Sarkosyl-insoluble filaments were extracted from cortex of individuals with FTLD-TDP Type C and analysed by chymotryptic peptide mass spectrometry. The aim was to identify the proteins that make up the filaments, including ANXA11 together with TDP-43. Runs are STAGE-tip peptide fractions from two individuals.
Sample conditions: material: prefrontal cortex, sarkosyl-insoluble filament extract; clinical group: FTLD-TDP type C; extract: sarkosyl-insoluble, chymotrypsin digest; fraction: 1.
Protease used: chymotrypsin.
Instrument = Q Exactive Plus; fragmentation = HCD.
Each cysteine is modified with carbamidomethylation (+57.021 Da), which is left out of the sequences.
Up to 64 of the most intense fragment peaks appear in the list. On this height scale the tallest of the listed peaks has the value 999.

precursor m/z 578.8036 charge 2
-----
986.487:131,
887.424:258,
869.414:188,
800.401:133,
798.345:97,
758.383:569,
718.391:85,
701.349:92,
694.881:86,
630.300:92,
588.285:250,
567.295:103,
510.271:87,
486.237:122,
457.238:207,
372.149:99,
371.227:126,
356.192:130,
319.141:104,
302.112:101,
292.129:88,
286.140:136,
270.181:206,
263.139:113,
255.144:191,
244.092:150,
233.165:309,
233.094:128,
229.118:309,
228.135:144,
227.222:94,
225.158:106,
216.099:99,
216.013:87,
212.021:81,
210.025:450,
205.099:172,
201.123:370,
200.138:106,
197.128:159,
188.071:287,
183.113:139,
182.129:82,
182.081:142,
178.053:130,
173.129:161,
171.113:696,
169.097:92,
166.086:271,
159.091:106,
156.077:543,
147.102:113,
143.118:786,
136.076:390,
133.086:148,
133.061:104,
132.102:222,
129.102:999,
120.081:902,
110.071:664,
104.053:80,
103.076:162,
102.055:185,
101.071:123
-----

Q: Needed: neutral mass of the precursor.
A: With 1.00728 as the proton mass, (m/z − 1.00728) × 2 = 1155.593 Da.

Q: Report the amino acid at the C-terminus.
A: Residue: histidine (H).

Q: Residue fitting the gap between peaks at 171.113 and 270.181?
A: With a residue mass of 99.068, valine (V) matches the gap of 99.068.

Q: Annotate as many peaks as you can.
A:
y1 +H	156.077
y2 +V	255.144
y3 +T	356.192
y4 +T	457.238
y5 +M	588.285
y7 +GL	758.383
y8 +E	887.424
y9 +V	986.487
b2 +GI	171.113
b3 +V	270.181
y8-H2O	869.414
a2	143.118
int VEG	286.140
imm. E	102.055
imm. M	104.053
imm. H	110.071

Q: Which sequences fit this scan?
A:
  GIVEGLMTTVH (0.99)

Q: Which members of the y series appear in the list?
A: y1, y2, y3, y4, y5, y7, y8 and y9.